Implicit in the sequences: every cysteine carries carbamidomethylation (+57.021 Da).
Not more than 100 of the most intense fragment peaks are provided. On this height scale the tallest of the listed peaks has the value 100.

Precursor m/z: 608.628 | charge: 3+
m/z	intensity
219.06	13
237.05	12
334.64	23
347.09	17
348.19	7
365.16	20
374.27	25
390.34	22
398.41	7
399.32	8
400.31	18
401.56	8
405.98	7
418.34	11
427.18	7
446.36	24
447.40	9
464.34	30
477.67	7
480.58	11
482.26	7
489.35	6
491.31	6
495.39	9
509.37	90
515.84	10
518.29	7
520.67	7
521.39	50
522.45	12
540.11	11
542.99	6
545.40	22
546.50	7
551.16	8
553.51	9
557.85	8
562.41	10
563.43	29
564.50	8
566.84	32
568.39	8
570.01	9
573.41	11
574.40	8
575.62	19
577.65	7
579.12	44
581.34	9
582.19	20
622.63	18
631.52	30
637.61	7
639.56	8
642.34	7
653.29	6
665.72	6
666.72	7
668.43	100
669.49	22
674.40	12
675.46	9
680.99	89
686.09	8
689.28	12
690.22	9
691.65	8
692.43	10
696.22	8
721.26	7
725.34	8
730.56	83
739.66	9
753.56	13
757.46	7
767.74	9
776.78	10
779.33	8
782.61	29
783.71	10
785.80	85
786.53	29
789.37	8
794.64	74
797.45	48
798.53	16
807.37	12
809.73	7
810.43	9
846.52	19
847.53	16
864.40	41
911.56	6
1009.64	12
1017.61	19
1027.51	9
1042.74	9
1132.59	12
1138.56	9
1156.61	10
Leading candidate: (+27.99)-AHQVVEDGYEFFAKR [strong]
Bond coverage: 11 of 14; Observed mass: 1822.862 Da
Peak annotations:
| m/z | ion |
|---|---|
| 374.27 | y3 |
| 521.39 | y4 |
| 668.43 | y5 |
| 797.45 | y6 |
| 399.32 | y6^2 |
| 1017.61 | y8 |
| 509.37 | y8^2 |
| 1132.59 | y9 |
| 566.84 | y9^2 |
| 631.52 | y10^2 |
| 680.99 | y11^2 |
| 730.56 | y12^2 |
| 794.64 | y13^2 |
| 237.05 | b2 |
| 365.16 | b3 |
| 464.34 | b4 |
| 563.43 | b5 |
| 692.43 | b6 |
| 807.37 | b7 |
| 864.40 | b8 |
| 1027.51 | b9 |
| 1156.61 | b10 |
| 579.12 | b10^2 |
| 674.40 | b6-H2O |
| 789.37 | b7-H2O |
| 1138.56 | b10-H2O |
| 522.45 | y4 M+1 |
| 564.50 | b5 M+1 |
| 669.49 | y5 M+1 |
| 798.53 | y6 M+1 |

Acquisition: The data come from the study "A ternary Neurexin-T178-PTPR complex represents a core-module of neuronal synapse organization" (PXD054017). Species listed for the study: Mus musculus and Rattus norvegicus. Brain or neuron membrane fractions solubilized in CL-91, affinity-purified, run briefly on SDS-PAGE, lanes cut in two sections, in-gel trypsin digest; nanoLC C18, acetic acid/acetonitrile gradient, Orbitrap Elite (CID top10) or Q Exactive HF-X (HCD top25), positive mode. Recorded for this sample: material: brain membrane fraction; treatment: affinity purification with anti-GBRG2; method: Orbitrap Elite, CID top10. Protease for the digest: trypsin. The spectra were recorded with CID fragmentation. Low-resolution MS/MS; allow 0.5 m/z on fragment masses.